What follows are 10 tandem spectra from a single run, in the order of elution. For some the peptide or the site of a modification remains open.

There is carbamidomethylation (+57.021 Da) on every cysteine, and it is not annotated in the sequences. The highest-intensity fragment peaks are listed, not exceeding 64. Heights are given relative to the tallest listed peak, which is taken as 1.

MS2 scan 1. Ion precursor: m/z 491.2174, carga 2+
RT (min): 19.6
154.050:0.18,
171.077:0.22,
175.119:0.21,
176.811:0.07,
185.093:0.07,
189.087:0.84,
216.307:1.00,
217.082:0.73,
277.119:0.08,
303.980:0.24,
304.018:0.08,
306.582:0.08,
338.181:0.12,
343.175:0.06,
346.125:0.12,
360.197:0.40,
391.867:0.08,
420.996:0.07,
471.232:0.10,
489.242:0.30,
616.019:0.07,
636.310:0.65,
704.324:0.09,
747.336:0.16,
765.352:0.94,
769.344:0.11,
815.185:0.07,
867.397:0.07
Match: SEEFEGQR - 99%
Modified residues: none; Formula: C40H60N12O17; Backbone bonds with an ion: 5 of 7; Neutral mass: 980.420 Da
Peak assignments: 175.119 = y1; 189.087 = a2; 217.082 = b2; 277.119 = internal-EF; 343.175 = y3-NH3; 346.125 = b3; 360.197 = y3; 471.232 = y4-H2O; 489.242 = y4; 636.310 = y5; 747.336 = y6-H2O; 765.352 = y6

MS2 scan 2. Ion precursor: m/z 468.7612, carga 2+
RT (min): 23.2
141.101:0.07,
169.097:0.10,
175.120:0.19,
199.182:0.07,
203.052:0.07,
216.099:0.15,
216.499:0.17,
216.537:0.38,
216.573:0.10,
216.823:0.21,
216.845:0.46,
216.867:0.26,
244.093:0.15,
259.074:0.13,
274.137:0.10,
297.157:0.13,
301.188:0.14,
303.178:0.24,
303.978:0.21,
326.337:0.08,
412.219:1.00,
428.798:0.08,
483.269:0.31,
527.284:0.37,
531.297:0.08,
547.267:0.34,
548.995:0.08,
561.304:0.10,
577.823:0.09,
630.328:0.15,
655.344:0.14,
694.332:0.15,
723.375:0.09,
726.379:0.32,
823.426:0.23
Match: IPAQPEGPK - 99%
Modified residues: none; Formula: C42H69N11O13; Backbone bonds with an ion: 5 of 8; Neutral mass: 935.508 Da
Peak assignments: 297.157 = internal-PAQ; 301.188 = y3; 412.219 = y8^2; 527.284 = y5; 655.344 = y6; 726.379 = y7; 823.426 = y8

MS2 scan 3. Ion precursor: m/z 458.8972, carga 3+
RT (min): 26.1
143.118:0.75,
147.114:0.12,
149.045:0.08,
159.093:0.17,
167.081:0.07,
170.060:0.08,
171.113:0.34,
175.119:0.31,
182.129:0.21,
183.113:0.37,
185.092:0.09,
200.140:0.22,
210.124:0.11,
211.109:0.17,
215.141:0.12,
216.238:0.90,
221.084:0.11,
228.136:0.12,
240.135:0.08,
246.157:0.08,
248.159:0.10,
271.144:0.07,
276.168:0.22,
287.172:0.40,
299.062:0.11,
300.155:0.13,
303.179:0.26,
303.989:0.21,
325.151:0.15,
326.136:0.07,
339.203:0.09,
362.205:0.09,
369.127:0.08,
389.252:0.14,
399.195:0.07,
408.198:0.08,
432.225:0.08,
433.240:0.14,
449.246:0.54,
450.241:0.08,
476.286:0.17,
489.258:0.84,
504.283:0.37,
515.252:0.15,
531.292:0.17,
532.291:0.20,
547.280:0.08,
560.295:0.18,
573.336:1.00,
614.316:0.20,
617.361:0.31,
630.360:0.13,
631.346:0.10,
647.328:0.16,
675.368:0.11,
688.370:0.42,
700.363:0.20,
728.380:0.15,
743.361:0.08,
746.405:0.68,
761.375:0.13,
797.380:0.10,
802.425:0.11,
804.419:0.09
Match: KQEEVNSAWQR - 99%
Modified residues: none; Formula: C58H91N19O20; Backbone bonds with an ion: 7 of 10; Neutral mass: 1373.670 Da
Peak assignments: 159.093 = Imm-W; 175.119 = y1; 185.092 = b3-NH3^2; 240.135 = b2-NH3; 303.179 = y2; 399.195 = b7-H2O^2; 408.198 = b7^2; 489.258 = y3; 515.252 = b4; 560.295 = y4; 614.316 = b5; 647.328 = y5; 743.361 = y6-H2O; 761.375 = y6; 797.380 = b7-H2O
Further peaks fit a co-eluting peptide: AVELAANTK (2+, m/z 458.76): 147.114 = y1; 171.113 = b2; 248.159 = y2; 300.155 = b3; 362.205 = y3; 433.240 = y4; 504.283 = y5; 617.361 = y6; 746.405 = y7

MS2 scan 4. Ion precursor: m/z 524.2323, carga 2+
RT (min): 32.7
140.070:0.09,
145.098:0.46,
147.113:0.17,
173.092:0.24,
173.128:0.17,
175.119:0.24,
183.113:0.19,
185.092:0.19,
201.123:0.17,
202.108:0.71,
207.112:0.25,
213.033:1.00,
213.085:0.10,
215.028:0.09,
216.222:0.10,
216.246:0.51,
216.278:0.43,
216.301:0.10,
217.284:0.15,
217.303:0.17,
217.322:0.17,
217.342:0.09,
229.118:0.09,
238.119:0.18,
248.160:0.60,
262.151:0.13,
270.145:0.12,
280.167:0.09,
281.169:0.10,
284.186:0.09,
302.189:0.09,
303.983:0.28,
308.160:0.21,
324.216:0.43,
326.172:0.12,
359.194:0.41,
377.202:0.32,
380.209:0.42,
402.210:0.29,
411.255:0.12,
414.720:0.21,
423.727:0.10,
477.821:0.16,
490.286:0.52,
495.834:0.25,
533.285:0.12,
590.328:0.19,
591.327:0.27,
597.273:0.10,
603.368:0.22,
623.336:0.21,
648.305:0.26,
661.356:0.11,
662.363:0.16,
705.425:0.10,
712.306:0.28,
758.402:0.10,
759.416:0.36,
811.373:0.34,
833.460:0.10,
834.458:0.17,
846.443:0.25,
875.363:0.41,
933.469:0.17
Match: TAYDM(ox)FQR - 90%
Modified residues: oxidation on M5; Formula: C45H66N12O15S; Backbone bonds with an ion: 4 of 7; Neutral mass: 1046.450 Da
Peak assignments: 145.098 = a2; 173.092 = b2; 175.119 = y1; 308.160 = a3; 597.273 = y4; 648.305 = y5-CH4SO; 712.306 = y5; 811.373 = y6-CH4SO; 875.363 = y6

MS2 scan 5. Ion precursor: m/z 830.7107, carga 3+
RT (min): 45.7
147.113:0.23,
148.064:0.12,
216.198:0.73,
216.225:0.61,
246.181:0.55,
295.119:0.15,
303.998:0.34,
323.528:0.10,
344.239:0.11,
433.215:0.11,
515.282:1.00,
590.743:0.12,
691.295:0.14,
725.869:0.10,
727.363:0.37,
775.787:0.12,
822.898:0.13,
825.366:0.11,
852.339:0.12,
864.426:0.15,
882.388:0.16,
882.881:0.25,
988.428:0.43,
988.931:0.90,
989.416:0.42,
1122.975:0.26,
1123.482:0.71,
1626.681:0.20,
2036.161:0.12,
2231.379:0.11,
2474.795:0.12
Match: DRAYETDSNQEAFVHPDPGDVK - 90%
Modified residues: none; Formula: C106H156N30O40; Backbone bonds with an ion: 6 of 21; Neutral mass: 2489.110 Da
Peak assignments: 147.113 = y1; 246.181 = y2; 515.282 = y5; 590.743 = b10^2; 727.363 = y7; 864.426 = y8; 882.388 = b15^2; 988.428 = b17^2; 988.931 = b17^2 isotope; 1122.975 = b20^2; 1626.681 = b14

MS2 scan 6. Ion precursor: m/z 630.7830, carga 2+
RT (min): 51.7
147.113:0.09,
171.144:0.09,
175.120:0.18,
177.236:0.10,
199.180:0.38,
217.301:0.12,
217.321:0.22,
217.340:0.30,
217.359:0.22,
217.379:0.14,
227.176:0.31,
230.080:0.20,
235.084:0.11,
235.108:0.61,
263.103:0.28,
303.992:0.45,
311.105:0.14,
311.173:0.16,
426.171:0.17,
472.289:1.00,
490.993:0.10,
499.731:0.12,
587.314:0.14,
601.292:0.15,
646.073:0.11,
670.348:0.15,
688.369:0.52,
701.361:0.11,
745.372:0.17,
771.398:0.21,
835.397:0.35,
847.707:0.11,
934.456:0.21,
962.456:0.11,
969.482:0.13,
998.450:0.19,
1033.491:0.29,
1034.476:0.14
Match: DFYM(ox)TDPISR - 99%
Modified residues: oxidation on M4; Formula: C55H81N13O19S; Backbone bonds with an ion: 6 of 9; Neutral mass: 1259.551 Da
Peak assignments: 175.120 = y1; 235.108 = a2; 263.103 = b2; 311.105 = internal-YM(ox); 426.171 = b3; 472.289 = y4; 499.731 = y8^2; 587.314 = y5; 670.348 = y6-H2O; 688.369 = y6; 771.398 = y7-CH4SO; 835.397 = y7; 998.450 = y8

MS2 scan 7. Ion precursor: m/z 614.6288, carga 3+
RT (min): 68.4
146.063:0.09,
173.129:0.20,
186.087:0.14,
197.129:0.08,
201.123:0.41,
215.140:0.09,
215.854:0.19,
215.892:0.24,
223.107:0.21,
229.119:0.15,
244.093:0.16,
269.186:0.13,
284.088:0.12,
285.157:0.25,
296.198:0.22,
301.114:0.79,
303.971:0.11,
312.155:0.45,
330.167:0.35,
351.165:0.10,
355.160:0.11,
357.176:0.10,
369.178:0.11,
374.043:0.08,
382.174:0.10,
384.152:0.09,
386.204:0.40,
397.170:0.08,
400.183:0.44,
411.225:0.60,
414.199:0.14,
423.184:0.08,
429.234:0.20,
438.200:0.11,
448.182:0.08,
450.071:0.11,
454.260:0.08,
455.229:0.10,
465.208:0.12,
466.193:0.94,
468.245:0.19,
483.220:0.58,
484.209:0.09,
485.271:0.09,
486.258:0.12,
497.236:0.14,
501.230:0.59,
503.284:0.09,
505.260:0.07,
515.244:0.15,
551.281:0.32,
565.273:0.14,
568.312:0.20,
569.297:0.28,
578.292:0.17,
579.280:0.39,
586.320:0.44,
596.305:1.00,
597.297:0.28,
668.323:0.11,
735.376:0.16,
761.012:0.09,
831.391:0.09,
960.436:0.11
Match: HLADQLGFEYYEASAK - 90%
Modified residues: none; Formula: C84H120N20O27; Backbone bonds with an ion: 6 of 15; Neutral mass: 1840.865 Da
Peak assignments: 201.123 = y2-NH3; 497.236 = b9-H2O^2; 505.260 = y5; 565.273 = b5; 668.323 = y6; 735.376 = b7; 831.391 = y7; 960.436 = y8

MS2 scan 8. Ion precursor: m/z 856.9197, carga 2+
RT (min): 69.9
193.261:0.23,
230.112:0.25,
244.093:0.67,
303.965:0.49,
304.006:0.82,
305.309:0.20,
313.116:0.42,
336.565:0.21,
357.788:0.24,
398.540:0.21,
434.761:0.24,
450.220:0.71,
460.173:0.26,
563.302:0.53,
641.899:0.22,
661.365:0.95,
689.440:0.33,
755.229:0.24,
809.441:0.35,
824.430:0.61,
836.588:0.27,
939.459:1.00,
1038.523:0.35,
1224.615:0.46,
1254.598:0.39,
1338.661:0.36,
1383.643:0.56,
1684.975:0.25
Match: SSSLNSNDVFVLSTDK - 90%
Modified residues: none; Formula: C72H117N19O29; Backbone bonds with an ion: 5 of 15; Neutral mass: 1711.825 Da
Peak assignments: 244.093 = b3-H2O; 450.220 = y4; 563.302 = y5; 809.441 = y7; 1224.615 = y11; 1338.661 = y12

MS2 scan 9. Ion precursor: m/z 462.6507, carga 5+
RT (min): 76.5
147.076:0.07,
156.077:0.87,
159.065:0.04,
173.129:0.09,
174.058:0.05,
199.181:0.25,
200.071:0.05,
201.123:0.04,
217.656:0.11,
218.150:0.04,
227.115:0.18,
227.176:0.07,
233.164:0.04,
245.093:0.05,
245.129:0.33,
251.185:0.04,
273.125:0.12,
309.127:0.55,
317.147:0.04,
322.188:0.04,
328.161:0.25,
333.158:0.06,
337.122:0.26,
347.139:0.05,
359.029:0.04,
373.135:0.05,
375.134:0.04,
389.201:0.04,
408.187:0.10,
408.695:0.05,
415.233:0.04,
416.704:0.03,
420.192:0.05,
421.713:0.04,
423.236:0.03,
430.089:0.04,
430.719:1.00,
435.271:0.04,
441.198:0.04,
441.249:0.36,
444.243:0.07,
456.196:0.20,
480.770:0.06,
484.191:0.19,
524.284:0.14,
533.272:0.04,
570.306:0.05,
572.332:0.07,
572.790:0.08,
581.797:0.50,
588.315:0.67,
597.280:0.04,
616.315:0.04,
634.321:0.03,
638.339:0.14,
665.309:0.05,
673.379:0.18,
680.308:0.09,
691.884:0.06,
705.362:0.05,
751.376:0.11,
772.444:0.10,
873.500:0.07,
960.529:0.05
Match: VLDGNVESITTLIHHHVPEAK - 60%
Neutral mass: 2308.217 Da
Peak assignments: 201.123 = y2-NH3; 218.150 = y2; 444.243 = y4; 691.884 = y12^2

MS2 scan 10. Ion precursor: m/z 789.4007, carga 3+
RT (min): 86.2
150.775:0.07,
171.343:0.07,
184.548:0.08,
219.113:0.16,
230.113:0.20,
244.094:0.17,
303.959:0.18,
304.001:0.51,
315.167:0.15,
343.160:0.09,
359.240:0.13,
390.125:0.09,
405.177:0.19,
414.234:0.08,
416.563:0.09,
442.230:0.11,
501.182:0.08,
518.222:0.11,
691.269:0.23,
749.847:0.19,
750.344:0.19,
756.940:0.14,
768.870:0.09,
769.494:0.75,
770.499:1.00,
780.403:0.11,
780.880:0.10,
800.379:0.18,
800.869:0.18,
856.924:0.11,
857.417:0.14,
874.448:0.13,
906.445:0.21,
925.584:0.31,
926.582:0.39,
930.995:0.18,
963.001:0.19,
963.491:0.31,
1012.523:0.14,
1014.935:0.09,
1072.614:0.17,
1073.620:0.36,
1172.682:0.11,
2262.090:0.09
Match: AGDVVIVLTGWRPGSGYTNTM(ox)R - 90%
Modified residues: oxidation on M21; Formula: C103H164N30O32S; Backbone bonds with an ion: 7 of 21; Neutral mass: 2365.180 Da
Peak assignments: 244.094 = b3; 315.167 = a4; 343.160 = b4; 414.234 = a5; 442.230 = b5; 749.847 = y13^2; 750.344 = y13^2 isotope; 800.379 = y14^2; 856.924 = y15^2; 874.448 = y16-CH4SO^2; 906.445 = y16^2; 930.995 = y17-CH4SO^2; 963.001 = y17^2; 963.491 = b19-H2O^2; 1012.523 = y18^2

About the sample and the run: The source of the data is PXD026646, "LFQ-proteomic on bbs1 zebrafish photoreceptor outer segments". The sample was prepared from Danio rerio. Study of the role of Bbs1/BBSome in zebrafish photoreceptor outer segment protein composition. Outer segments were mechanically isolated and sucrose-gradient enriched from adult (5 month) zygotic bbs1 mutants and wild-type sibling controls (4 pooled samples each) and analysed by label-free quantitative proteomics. The sample: material: photoreceptor outer segments (retina); genotype: bbs1 knockout; time: adult, 5 months; extract: sucrose gradient enriched outer segments. The peptides result from digestion with trypsin. Measured on Q Exactive HF (HCD).